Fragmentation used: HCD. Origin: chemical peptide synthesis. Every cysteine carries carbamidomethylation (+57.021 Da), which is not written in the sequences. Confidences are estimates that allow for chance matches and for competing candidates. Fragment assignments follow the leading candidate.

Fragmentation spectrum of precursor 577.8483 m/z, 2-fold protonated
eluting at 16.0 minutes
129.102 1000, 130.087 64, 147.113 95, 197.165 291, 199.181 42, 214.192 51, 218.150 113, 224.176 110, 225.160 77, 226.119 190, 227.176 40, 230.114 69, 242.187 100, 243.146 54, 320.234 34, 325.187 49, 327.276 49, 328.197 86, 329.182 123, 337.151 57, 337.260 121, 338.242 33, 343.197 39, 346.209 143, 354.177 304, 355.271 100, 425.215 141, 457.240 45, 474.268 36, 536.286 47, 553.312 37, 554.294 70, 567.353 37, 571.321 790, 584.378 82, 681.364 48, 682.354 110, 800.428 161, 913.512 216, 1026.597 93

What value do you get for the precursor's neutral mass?
Subtract 1.00728 from the m/z and multiply the result by 2: 1153.682 Da.

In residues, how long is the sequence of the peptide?
10 residues.

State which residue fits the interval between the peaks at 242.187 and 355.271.
The residue mass of leucine or isoleucine (L/I) is 113.084, which matches the gap of 113.084.

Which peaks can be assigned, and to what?
  129.102 y1-H2O
  130.087 y1-NH3
  147.113 y1
  199.181 int LL-CO
  214.192 a2
  218.150 y2
  224.176 b2-H2O
  225.160 b2-NH3
  226.119 int QP
  227.176 int LL
  230.114 int TQ
  242.187 b2
  325.187 int LTQ-H2O
  327.276 a3
  328.197 y3-H2O
  329.182 y3-NH3
  337.260 b3-H2O
  338.242 b3-NH3
  343.197 int LTQ
  346.209 y3
  354.177 int QPQ
  355.271 b3
  425.215 int PQQA
  457.240 y4-NH3
  474.268 y4
  554.294 y5-NH3
  567.353 b5-NH3
  571.321 y5
  584.378 b5
  682.354 y6-NH3
  800.428 y7
  913.512 y8
  1026.597 y9

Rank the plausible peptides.
KLLTQPQQAK (high, 99%)

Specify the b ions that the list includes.
b2, b3 and b5.

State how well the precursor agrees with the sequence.
The calculated m/z equals 577.8482; accordingly, the error equals +0.1 ppm.

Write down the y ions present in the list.
y1, y2, y3, y4, y5, y7, y8 and y9.

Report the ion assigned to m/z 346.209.
The ion y3 accounts for m/z 346.209: the last 3 residues (QAK), charge 1+.